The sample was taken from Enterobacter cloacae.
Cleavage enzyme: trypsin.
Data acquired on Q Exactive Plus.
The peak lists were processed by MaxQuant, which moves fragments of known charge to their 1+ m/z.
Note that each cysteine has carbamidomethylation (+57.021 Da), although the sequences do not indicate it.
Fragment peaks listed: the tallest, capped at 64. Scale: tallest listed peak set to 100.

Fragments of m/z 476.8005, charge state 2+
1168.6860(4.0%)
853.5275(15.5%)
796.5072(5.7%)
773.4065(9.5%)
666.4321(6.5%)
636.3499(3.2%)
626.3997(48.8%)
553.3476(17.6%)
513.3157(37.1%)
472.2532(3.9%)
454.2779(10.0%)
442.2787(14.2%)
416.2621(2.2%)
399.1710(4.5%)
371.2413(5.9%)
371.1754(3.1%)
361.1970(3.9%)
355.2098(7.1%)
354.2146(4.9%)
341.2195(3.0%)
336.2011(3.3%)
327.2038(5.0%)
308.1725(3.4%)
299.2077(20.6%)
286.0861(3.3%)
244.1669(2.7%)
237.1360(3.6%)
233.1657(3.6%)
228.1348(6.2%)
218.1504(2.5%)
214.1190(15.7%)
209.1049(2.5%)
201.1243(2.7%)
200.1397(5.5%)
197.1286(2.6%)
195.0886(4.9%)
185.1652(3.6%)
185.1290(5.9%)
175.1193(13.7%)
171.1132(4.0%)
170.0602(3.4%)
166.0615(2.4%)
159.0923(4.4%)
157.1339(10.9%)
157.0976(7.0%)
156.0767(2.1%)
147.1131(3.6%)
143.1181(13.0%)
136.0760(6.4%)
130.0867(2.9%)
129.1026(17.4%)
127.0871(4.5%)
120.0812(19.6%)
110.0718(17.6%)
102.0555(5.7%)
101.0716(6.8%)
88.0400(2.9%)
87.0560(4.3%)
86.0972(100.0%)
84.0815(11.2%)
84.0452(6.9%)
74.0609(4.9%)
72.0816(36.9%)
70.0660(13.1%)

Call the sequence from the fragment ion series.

Charge 2+ and m/z 476.8005 put the neutral mass of the precursor at 951.586 Da.

y-ion series, C-terminus onward, starting at 19.018 (water plus a proton):
y1 175.1193: +156.1015 = R
y3 371.2413: +196.1220 = perhaps P + V (order unknown)
y4 442.2787: +71.0374 = A
y5 513.3157: +71.0370 = A
y6 626.3997: +113.0840 = L/I
y8 796.5072: +170.1075 = perhaps A + V, or G + L/I (order unknown)
y9 853.5275: +57.0203 = G
Remainder from the last y ion to MH+: 99.07 = V

b ions in order from the N-terminus, measured from a proton (1.007):
b? 157.0976: +156.0903 = perhaps R, or G + V (order unknown)
b? 214.1190: +57.0214 = G
b? 327.2038: +113.0848 = L/I

From these steps alone: VGGLLAA[196.1220 Da]R. Leu and Ile weigh the same, so both are written L.

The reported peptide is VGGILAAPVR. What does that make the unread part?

196.1220 Da is PV, whose residues add up to 196.121.
Total: 951.587 Da calculated, 951.586 Da from the precursor.

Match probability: 0.99
Peaks accounted for: immonium P at 70.0660, immonium V at 72.0816, immonium L/I at 86.0972, a2+ at 129.1026, int GI-CO at 143.1181, b2+ at 157.0976, int LA-CO at 157.1339, int GI at 171.1132, y1+ at 175.1193, int LA at 185.1290, int PV at 197.1286, b3+ at 214.1190, int GGI at 228.1348, a4+ at 299.2077, b4+ at 327.2038, int GGIL at 341.2195, y3-NH3+ at 354.2146, y3+ at 371.2413, y4+ at 442.2787, y5+ at 513.3157, y6+ at 626.3997, y8+ at 796.5072, y9+ at 853.5275